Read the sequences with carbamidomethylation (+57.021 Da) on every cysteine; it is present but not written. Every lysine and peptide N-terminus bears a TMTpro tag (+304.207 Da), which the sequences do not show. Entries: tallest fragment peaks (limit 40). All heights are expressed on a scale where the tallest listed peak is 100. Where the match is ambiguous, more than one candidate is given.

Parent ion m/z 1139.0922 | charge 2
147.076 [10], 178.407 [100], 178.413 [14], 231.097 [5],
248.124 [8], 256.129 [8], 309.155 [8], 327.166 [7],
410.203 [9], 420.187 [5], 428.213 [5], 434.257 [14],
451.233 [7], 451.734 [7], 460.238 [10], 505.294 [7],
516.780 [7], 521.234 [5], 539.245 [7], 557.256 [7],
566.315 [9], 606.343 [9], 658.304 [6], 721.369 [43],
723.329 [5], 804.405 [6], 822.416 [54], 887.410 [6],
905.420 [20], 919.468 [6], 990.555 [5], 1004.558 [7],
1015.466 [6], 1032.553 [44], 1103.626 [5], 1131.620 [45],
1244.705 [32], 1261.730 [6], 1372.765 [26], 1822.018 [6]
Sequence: EATDTPIVIQPASATETTQ (0.99)
Calculated monoisotopic mass: 2276.1708 Da
Protein's organism: Homo sapiens
Precursor neutral mass: 2276.170 Da
Peptide ends: one end was not made by the enzyme
Stretches of unproven order: P11-T17
Interpreted peaks: 147.076: y1, 231.097: y2-NH3, 248.124: y2, 256.129: int. PAS, 327.166: int. PASA, 428.213: int. PASAT, 434.257: b1, 505.294: b2, 557.256: int. PASATE, 606.343: b3, 721.369: b4, 804.405: b5-H2O, 822.416: b5, 887.410: y9-H2O, 905.420: y9, 919.468: b6, 1004.558: a7, 1015.466: y10-H2O, 1032.553: b7, 1103.626: a8, 1131.620: b8, 1244.705: b9, 1372.765: b10

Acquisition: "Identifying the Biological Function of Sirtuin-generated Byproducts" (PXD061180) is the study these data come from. Taxon: Homo sapiens. Experimental condition: strain: HCT116; material: cell lysate; extract: soluble fraction after 48-58 °C heat gradient; multiplexed treatments: water control, O-acetyl-ADP-ribose, ADP-ribose, nicotinamide, NAD, AMP (1 mM each). Digestion enzyme: trypsin. Run on Orbitrap Fusion Lumos, fragmented with HCD.